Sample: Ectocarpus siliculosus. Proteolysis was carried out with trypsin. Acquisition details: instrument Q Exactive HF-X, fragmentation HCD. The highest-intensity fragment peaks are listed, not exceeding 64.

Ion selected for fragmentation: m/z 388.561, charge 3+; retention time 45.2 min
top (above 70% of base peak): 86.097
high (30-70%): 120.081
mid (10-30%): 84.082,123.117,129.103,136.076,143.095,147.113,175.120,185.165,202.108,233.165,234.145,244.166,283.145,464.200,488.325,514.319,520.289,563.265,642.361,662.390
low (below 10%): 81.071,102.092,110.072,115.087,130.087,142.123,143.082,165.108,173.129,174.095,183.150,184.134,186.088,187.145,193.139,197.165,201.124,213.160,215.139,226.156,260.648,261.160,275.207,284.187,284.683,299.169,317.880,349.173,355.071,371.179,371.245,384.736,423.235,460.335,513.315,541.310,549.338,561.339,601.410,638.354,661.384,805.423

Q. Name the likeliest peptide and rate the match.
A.
1) KFIVIVDDSK (prob. 0.99)

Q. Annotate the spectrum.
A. Imm-K-NH3 84.08, Imm-L/I 86.10, Imm-F 120.08, y1-H2O 129.10, y1-NH3 130.09, y1 147.11, y2 234.15, y3 349.17, b3-H2O 371.25, y4 464.20, b4 488.33, y5 563.27, b5 601.41

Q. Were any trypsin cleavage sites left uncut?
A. The peptide has 1, after K1.

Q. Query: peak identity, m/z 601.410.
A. The ion b5 gives the peak at m/z 601.410; it corresponds to the first 5 residues (KFIVI), charge 1+.